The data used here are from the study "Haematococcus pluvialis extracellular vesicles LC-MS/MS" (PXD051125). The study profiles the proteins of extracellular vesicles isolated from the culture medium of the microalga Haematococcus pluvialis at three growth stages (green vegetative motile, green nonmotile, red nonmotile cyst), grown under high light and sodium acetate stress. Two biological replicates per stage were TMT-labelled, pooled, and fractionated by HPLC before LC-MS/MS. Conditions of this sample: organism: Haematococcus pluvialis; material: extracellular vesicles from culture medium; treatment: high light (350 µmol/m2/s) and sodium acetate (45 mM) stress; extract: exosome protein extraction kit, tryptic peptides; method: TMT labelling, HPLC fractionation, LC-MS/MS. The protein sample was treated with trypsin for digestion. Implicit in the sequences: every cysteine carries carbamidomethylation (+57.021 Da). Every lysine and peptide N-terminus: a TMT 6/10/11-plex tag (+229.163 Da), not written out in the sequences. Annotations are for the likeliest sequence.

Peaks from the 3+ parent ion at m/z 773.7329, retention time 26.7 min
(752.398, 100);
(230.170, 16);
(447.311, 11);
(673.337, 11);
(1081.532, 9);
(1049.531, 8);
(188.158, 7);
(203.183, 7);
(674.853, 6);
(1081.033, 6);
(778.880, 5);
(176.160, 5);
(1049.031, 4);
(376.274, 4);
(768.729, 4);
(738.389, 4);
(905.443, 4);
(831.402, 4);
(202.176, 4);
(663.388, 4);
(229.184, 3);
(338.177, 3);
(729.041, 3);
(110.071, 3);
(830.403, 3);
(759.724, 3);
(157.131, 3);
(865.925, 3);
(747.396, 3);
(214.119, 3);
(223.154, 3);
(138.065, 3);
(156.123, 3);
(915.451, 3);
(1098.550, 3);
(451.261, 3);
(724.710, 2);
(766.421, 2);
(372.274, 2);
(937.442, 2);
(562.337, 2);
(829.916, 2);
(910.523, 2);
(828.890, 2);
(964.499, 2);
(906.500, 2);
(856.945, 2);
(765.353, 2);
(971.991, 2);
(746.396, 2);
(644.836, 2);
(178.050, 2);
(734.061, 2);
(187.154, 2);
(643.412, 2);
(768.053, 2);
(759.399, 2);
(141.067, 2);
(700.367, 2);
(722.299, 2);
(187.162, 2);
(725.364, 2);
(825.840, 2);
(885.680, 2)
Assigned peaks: y1 376.274, y2 447.311, y3 562.337, y4 663.388, y15++ 830.403, y16++ 865.925, y17++ 915.451, y18++ 971.991, y5-NH3 747.396, b8-H2O 1049.531, precursor-CH4SO+++ 752.398, precursor-NH3+++ 768.053, cleaved tag 230.170
Best match: M[+15.9949]LVAGQEAGTSGSVTTDAK plus a sodium ion in place of a proton (+21.982 Da), site not determined 0.40; alternatively something unlisted 0.60